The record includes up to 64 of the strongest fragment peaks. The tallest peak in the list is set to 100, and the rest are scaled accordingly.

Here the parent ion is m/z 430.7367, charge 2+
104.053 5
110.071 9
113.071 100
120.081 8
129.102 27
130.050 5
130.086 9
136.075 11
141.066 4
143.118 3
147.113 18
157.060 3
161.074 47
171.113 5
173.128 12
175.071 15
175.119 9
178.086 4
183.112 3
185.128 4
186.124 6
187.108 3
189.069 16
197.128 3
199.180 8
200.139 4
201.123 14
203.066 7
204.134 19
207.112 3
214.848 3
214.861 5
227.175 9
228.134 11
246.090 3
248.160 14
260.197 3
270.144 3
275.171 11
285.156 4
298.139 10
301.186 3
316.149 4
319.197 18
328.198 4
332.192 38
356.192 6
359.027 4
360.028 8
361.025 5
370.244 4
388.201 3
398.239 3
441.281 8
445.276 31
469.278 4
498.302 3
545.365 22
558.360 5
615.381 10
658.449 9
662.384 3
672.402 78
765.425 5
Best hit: GMGGILGAGK, probability 0.99
Chemical formula: C36H65N11O11S
Mass error: +0.3 ppm
Matched intensity: 49%
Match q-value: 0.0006
Stretches of unproven order: G1-M2
Explained peaks: immonium M 104.053; y1-H2O 129.102; y1-NH3 130.086; GI-CO internal 143.118; y1 147.113; a2 161.074; GI internal 171.113; y2-H2O 186.124; y2-NH3 187.108; b2 189.069; IL-CO internal 199.180; y2 204.134; IL internal 227.175; GGI internal 228.134; b3 246.090; y3 275.171; y4 332.192; y5 445.276; y6 558.360; y7 615.381; y8 672.402

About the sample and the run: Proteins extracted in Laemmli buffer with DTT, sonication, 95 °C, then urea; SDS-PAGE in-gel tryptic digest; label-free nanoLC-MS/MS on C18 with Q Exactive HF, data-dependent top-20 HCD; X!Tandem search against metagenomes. Conditions of this sample: organism: microbial mat metagenome (Epsilon- and Gammaproteobacteria); material: filamentous microbial biofilm; setting: shallow-water marine gas vent, about 3 m depth; extract: total protein, Laemmli buffer and urea, in-gel trypsin digest; method: label-free nanoLC-MS/MS, C18, Q Exactive HF, data-dependent acquisition. enzyme=trypsin.